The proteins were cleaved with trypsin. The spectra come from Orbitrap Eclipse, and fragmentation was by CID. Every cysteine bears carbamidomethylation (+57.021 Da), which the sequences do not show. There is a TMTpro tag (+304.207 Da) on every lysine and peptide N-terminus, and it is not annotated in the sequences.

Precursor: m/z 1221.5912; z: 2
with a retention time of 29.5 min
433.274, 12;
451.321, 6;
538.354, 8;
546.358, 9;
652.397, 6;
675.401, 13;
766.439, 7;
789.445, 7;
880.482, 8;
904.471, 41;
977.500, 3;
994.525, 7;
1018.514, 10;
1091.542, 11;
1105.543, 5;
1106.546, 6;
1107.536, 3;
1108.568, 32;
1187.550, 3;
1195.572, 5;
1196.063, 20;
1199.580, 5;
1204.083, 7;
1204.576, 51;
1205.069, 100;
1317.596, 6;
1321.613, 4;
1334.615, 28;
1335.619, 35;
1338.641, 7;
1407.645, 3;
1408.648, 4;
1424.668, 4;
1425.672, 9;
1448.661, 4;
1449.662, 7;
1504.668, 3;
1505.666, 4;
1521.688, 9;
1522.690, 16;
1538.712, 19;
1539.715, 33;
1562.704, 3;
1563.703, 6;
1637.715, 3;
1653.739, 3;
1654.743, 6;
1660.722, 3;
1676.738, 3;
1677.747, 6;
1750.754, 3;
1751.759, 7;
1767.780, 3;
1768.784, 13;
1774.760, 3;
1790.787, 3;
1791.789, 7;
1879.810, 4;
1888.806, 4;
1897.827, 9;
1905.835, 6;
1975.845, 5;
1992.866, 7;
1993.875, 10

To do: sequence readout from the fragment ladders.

For the precursor at m/z 1221.5912 in charge state 2+, the neutral mass is 2441.168 Da.

y series, reading in from the C-terminus, initial value water plus a proton (19.018):
y1 451.321: +432.303 = K(+304.21)
y2 538.354: +87.033 = S
y3 652.397: +114.043 = N
y4 766.439: +114.042 = N
y5 880.482: +114.043 = N
y6 994.525: +114.043 = N
y7 1108.568: +114.043 = N
y? 1424.668: +316.100 = a gap (residues unknown)
y? 1538.712: +114.044 = N
y? 1653.739: +115.027 = D
y? 1767.780: +114.041 = N
Delta mass, final y ion to intact peptide (MH+): 674.40 = a gap (residues unknown)

b ladder from the N-terminus, baseline proton = 1.007:
b1 433.274: +432.267 = Q with the terminal +304.21
b2 546.358: +113.084 = L/I
b3 675.401: +129.043 = E
b4 789.445: +114.044 = N
b5 904.471: +115.026 = D
b6 1018.514: +114.043 = N
b7 1105.543: +87.029 = S
b9 1334.615: +229.072 = a gap that could be D + N
b10 1448.661: +114.046 = N
b11 1562.704: +114.043 = N
b12 1676.738: +114.034 = N
b13 1790.787: +114.049 = N
MH+ minus water minus the last b ion: 633.38 = a gap (residues unknown)

Reading, N- to C-terminus: QLENDNS(229.072 Da)NNNNNSK (unresolved stretches are given as masses). L is written for L/I.

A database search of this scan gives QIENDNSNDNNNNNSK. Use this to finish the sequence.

- ND: calculated 229.070, observed 229.072
Calculated mass 2441.166 Da; observed 2441.168 Da.

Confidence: firm, 99%
Peaks accounted for:
904.471  b5+
1335.619  b9+ isotope
1539.715  y11+ isotope
1108.568  y7+
1334.615  b9+
1538.712  y11+
1522.690  y11-NH3+ isotope
675.401  b3+
433.274  b1+
1091.542  y7-NH3+
1018.514  b6+
1521.688  y11-NH3+
546.358  b2+
538.354  y2+
880.482  y5+
994.525  y6+
1449.662  b10+ isotope
789.445  b4+
766.439  y4+
652.397  y3+
1317.596  b9-NH3+
451.321  y1+
1106.546  b7+ isotope
1654.743  y12+ isotope
1105.543  b7+
1448.661  b10+
1879.810  y14-NH3+
1424.668  y10+
1408.648  y10-NH3+ isotope
1407.645  y10-NH3+
1562.704  b11+
1653.739  y12+
1750.754  y13-NH3+
1767.780  y13+
1676.738  b12+
1790.787  b13+
977.500  y6-NH3+